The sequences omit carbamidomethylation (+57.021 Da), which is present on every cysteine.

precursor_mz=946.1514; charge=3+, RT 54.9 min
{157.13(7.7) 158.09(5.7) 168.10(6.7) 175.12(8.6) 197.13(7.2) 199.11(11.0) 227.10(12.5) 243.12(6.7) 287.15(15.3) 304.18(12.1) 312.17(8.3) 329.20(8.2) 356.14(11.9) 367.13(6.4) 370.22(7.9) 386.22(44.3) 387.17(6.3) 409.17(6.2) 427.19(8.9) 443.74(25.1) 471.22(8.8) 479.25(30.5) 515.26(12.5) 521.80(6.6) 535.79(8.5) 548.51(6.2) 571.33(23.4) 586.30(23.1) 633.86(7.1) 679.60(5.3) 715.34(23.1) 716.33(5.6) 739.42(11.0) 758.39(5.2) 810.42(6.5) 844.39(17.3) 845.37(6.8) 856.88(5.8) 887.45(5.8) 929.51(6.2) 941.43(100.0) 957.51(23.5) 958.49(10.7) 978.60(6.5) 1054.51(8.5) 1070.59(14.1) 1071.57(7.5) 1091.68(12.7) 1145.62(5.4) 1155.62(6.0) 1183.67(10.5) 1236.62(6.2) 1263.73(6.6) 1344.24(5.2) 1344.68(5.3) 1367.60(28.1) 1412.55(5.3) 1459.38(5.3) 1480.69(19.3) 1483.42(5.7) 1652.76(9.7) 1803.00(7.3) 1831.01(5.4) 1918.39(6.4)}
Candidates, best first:
1) FRPGLPAMALLTALDDTLPEEAQGPGR [0.60]
Precursor neutral mass: 2835.432 Da
Labelled peaks: 175.12 -> y1, 329.20 -> y3, 386.22 -> y4, 304.18 -> b2, 571.33 -> b5, 739.42 -> b7, 370.22 -> b7++, 158.09 -> y1-NH3, 312.17 -> y3-NH3, 1367.60 -> y13-NH3, 1480.69 -> y14-NH3, 1652.76 -> y16-NH3, 287.15 -> b2-NH3, 356.14 -> int PEE, 427.19 -> int PEEA

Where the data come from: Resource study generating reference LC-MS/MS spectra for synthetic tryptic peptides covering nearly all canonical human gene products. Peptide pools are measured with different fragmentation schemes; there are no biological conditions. Recorded for this sample: run type: standard. Precursor fragmentation: HCD. No biological sample was used; the peptides were synthesised.